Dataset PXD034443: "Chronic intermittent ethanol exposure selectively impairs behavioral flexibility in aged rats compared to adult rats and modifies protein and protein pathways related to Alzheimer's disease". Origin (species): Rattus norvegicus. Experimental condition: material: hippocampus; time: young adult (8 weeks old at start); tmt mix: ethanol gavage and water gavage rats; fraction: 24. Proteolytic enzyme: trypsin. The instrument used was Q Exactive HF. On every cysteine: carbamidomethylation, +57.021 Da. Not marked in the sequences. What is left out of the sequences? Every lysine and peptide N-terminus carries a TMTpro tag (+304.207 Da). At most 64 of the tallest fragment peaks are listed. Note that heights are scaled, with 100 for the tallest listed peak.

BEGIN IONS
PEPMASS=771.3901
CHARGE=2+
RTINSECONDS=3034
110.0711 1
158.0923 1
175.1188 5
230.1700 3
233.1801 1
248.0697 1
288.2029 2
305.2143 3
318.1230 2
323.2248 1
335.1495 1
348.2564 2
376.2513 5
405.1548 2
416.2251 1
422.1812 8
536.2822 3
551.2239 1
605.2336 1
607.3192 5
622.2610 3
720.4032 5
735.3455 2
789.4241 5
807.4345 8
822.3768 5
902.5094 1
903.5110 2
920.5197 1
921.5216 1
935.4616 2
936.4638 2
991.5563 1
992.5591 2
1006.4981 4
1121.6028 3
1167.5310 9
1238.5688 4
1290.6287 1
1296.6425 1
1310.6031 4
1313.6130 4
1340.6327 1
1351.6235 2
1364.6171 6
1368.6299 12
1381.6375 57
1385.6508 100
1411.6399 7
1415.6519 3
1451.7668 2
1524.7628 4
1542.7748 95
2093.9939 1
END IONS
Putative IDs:
1. ACALSIAESCR (99%)
PTMs: only the fixed ones; Chemical formula: C56[13C]7H109N17[15N]2O21S2; Monoisotopic mass: 1540.7662 Da; Intensity explained: 19%; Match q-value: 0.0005; Source protein: Succinate dehydrogenase [ubiquinone] flavoprotein subunit, mitochondrial (Sdha, Q920L2); Position in protein: 458-468; Species: Rattus norvegicus; Neutral mass: 1540.766 Da
Interpreted peaks: b5 (807.43); y3 (422.18); b1 (376.25); y7 (822.38); b3 (607.32); b4 (720.40); b5-H2O (789.42); y1 (175.12); y9 (1006.50); b2 (536.28); y5 (622.26); intact tag (305.21); y2-NH3 (318.12); a1 (348.26); y3-NH3 (405.15); y6 (735.35); y8 (935.46); b7 (991.56); y4 (551.22); y2 (335.15); b6-H2O (902.51); y1-NH3 (158.09); b6 (920.52); y5-NH3 (605.23)